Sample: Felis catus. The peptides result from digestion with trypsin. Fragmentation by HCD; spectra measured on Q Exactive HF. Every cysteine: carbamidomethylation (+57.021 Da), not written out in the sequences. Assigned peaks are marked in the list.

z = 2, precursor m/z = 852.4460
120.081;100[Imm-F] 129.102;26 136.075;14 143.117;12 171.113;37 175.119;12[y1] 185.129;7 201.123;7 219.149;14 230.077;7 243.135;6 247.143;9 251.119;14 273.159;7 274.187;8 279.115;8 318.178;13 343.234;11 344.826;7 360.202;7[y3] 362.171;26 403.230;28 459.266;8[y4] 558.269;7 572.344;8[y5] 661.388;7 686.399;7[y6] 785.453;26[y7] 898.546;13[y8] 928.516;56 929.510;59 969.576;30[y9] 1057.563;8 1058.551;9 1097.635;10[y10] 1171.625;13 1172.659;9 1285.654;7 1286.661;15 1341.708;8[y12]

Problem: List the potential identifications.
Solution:
- GFGTDEQAIVNIVANR (confidence 99%)